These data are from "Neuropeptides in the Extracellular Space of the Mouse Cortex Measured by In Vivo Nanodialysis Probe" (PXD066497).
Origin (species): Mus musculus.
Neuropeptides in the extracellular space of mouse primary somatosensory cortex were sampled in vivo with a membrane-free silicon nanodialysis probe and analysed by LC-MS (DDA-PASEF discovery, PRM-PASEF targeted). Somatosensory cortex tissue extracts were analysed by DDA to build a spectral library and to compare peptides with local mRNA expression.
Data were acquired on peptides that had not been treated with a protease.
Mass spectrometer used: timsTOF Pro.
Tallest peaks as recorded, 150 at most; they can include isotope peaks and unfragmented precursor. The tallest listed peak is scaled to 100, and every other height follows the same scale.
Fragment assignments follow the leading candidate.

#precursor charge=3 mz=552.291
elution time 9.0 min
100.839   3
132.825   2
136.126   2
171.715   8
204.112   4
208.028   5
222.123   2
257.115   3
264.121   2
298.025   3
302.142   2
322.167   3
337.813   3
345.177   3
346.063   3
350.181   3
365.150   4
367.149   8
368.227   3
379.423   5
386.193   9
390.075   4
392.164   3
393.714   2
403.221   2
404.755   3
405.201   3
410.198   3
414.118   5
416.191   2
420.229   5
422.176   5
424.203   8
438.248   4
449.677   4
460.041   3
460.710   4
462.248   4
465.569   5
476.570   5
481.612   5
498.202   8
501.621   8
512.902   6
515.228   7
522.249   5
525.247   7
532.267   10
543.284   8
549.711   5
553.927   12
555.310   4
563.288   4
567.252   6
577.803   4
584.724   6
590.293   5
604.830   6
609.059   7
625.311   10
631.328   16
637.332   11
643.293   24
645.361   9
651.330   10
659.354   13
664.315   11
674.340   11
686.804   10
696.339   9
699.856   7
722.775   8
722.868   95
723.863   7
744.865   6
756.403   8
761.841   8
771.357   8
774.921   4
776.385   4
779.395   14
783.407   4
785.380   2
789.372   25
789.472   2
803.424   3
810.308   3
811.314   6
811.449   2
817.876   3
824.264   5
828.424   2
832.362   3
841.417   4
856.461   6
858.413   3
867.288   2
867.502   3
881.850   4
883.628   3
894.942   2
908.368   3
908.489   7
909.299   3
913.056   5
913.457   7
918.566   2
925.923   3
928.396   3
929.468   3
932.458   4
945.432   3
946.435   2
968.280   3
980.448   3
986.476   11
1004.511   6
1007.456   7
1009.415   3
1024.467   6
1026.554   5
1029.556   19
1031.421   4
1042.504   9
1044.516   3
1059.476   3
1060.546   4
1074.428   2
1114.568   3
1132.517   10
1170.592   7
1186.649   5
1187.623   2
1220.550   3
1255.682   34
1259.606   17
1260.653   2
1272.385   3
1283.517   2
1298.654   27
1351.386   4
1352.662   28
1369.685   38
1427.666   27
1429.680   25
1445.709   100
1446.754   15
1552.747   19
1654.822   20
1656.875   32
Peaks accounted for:
mz,ion
532.267,y5
789.372,y7
1260.653,y11
674.340,y12^2+
722.868,y13^2+
779.395,y14^2+
643.293,y6-17
771.357,y7-18
986.476,y9-17
Top candidate: PLPSKETIEQEKQAG
Certainty: probable, 90%
Alternatives: none close
PTMs: none; Calculated monoisotopic mass: 1653.8574 Da; Intensity explained: 16%; Species: Mus musculus; Stretches of unproven order: K5-I8, E9-Q10, E11-G15